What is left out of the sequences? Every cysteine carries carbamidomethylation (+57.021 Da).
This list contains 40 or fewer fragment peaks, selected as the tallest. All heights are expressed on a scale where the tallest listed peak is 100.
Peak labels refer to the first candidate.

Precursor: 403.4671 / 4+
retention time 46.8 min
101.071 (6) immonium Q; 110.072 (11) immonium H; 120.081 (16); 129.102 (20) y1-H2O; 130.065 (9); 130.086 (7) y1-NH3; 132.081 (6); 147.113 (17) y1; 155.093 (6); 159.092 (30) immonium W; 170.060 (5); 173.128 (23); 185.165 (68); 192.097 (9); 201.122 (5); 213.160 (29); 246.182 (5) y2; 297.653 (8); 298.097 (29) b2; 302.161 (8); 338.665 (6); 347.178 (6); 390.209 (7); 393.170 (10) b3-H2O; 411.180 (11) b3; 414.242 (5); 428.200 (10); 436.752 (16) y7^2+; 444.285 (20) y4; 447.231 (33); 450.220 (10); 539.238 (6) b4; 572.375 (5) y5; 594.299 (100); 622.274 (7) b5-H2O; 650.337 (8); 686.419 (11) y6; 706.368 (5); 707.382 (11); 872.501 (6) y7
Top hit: HCLQTVWNKPTVK
Match probability: 99%
Alternative assignments: none
Modified residues: only the fixed ones | Formula: C72H115N21O19S

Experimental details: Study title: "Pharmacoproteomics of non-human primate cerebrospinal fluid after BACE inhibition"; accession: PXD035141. Sample from Macaca mulatta. Recorded for this sample: material: cerebrospinal fluid. The proteins underwent trypsin digestion. The spectra come from Q Exactive, and fragmentation was by HCD.